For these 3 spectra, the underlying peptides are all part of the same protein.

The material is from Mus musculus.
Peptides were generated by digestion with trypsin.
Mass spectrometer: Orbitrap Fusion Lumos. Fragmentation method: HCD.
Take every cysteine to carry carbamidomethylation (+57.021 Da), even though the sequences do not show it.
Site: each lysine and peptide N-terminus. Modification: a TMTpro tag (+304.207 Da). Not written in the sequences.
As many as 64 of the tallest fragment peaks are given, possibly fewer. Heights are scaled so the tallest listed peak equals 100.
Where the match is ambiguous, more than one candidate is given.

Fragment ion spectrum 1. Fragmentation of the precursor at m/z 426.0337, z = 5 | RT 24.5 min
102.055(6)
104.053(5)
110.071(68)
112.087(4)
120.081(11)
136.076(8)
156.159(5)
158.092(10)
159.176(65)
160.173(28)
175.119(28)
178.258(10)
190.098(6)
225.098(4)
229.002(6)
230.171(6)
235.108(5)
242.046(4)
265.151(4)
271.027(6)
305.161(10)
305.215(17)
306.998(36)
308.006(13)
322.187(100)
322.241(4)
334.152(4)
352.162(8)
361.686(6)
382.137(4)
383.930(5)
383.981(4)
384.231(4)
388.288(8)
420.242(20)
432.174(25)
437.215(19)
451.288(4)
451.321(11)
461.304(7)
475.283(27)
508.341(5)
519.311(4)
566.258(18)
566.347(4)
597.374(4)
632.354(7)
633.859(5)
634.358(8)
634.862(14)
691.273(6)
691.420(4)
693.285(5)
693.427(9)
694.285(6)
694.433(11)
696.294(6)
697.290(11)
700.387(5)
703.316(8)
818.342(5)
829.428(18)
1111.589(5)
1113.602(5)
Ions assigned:
y1	175.119
y2	322.187
y3	437.215
y4	566.258
y5	703.316
y5 2+	352.162
y5 3+	235.108
y6	818.342
b7 3+	475.283
y1-NH3	158.092
y2-NH3	305.161
internal DHE	382.137
immonium E	102.055
immonium M	104.053
immonium H	110.071
immonium R-NH3	112.087
immonium F	120.081
tag ion	305.215
Best match: RKNGLMDHEDFR
Certainty: almost certain, 99%

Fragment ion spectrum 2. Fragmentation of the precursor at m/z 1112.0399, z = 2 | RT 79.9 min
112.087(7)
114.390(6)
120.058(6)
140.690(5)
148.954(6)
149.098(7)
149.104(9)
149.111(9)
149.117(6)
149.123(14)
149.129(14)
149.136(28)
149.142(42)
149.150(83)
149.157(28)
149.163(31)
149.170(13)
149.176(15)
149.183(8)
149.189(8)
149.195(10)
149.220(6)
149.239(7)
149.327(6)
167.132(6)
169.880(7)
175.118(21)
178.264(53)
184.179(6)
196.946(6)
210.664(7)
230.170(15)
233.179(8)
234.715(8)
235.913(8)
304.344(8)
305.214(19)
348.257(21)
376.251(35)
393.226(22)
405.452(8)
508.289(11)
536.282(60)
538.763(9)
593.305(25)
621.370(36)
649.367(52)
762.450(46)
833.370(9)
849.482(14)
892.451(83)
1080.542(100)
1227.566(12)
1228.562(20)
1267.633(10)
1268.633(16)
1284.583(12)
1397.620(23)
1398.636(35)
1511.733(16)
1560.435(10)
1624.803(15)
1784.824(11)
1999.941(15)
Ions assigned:
y1	175.118
y3	393.226
y5	593.305
y8	892.451
y11	1227.566
b1	376.251
b2	536.282
b3	649.367
b4	762.450
b5	849.482
b9-CH4SO	1267.633
a1	348.257
a2	508.289
a3	621.370
immonium R-NH3	112.087
tag ion	305.214
Best match: ACLISM(ox)GYDLGEAEFAR
Certainty: almost certain, 99%

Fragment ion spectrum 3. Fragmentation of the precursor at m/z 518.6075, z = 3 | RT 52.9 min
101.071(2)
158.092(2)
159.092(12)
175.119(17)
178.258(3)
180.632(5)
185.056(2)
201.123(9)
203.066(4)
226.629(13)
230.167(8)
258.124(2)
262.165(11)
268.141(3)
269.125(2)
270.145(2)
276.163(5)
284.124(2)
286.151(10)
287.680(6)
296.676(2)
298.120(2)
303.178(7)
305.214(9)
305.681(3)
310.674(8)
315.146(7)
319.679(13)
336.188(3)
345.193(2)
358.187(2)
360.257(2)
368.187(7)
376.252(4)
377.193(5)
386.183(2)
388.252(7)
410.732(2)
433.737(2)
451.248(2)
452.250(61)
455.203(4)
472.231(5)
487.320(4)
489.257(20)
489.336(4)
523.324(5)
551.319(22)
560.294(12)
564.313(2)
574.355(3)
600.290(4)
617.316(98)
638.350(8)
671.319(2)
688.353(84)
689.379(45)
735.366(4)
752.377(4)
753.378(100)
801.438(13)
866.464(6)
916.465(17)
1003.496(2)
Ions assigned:
y1	175.119
y2	303.178
y3	489.257
y4	560.294
y5	617.316
y6	688.353
y7	801.438
y8	916.465
y9	1003.496
b1	452.250
b2	551.319
b3	638.350
b4	753.378
b5	866.464
y1-NH3	158.092
y2-NH3	286.151
y3-NH3	472.231
y5-NH3	600.290
b2-CH4SO	487.320
b3-CH4SO	574.355
b4-CH4SO	689.379
b4-H2O	735.366
a2	523.324
internal SD-H2O	185.056
internal SD	203.066
internal AW	258.124
internal WQ	315.146
internal AWQ	386.183
immonium Q	101.071
immonium W	159.092
tag ion	305.214
Best match: M(ox)VSDIAGAWQR
Certainty: almost certain, 99%

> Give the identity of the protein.
Alpha-actinin-2 (Actn2, Q9JI91).

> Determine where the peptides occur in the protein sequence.
MVSDIAGAWQR (367-377), RKNGLMDHEDFR (768-779), ACLISMGYDLGEAEFAR (780-796).

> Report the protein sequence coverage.
Together they cover 40 out of 894 residues (4%).